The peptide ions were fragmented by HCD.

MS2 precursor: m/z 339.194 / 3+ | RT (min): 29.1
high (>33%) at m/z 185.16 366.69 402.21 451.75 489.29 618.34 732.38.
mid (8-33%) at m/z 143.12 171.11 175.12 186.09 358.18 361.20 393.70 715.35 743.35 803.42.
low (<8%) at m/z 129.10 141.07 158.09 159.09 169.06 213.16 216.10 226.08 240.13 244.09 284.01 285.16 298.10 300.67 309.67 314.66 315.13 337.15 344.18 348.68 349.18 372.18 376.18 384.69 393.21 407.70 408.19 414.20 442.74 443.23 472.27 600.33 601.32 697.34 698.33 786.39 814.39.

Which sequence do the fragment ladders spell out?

The uncharged mass of the precursor at m/z 339.194 (3+) is 1014.560 Da.

y ions read from the C-terminal end; the starting point is water plus a proton (19.018):
y1 175.12: +156.10 = R
y2 361.20: +186.08 = W
y3 489.29: +128.09 = K
y4 618.34: +129.05 = E
y5 732.38: +114.04 = N
y6 803.42: +71.04 = A
Delta mass, final y ion to intact peptide (MH+): 212.15 = a mass that would fit L/I + V

Partial sequence: [gap 212.15]ANEKWR.

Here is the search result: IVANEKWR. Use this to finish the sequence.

- IV: calculated 212.152, observed 212.15
Whole peptide: calculated 1014.561 Da, measured 1014.560.

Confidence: very high
Fragment assignments:
- 143.12: VA-CO internal
- 158.09: y1-NH3+
- 159.09: immonium W
- 171.11: VA internal
- 175.12: y1+
- 185.16: a2+
- 186.09: AN internal
- 213.16: b2+
- 216.10: NE-CO internal
- 226.08: NE-H2O internal
- 244.09: NE internal
- 285.16: VAN internal
- 300.67: y4-H2O++
- 309.67: y4++
- 315.13: ANE internal
- 358.18: y5-NH3++
- 361.20: y2+
- 366.69: y5++
- 393.21: y6-H2O++
- 393.70: y6-NH3++
- 402.21: y6++
- 414.20: VANE internal
- 442.74: y7-H2O++
- 443.23: y7-NH3++
- 451.75: y7++
- 472.27: y3-NH3+
- 489.29: y3+
- 600.33: y4-H2O+
- 618.34: y4+
- 715.35: y5-NH3+
- 732.38: y5+
- 786.39: y6-NH3+
- 803.42: y6+